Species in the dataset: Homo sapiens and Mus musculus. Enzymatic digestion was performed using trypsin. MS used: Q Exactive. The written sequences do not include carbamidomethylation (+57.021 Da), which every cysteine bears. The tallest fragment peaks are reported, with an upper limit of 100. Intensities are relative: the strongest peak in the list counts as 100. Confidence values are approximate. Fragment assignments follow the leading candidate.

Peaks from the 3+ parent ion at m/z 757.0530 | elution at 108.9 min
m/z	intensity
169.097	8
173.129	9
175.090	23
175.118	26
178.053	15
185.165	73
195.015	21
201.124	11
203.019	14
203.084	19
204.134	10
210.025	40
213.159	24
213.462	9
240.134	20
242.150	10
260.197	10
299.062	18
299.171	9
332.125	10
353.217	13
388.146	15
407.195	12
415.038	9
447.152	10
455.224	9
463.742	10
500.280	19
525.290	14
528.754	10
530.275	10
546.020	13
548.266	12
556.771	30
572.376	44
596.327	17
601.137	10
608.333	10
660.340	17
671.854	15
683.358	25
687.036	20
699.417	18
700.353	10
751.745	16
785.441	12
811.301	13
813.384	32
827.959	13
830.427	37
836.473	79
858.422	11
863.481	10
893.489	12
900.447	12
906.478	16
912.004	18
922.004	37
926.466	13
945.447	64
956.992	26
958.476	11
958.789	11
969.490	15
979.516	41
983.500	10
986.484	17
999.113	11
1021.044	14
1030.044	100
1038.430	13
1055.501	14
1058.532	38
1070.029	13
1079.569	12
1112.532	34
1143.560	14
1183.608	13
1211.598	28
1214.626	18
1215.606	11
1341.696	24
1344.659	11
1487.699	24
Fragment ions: y1 (175.118); b8^2 (407.195); b9-NH3^2 (455.224); b9^2 (463.742); y5 (525.290); b11^2 (556.771); y6 (596.327); y7 (683.358); b8 (813.384); y8 (830.427); b9 (926.466); y9 (945.447); b10 (1055.501); y10 (1058.532); b11 (1112.532); a12 (1183.608); b12 (1211.598); y12 (1214.626)
Leading candidate: QSRPGTADLEGVIDFSAAHAAR (confidence 90%)
PTMs: none
Calculated monoisotopic mass: 2268.1247 Da
Explained intensity: 26%
Bonds covered: 11 of 21
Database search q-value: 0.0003
Order not shown by the fragments: Q1-D8, A18-A21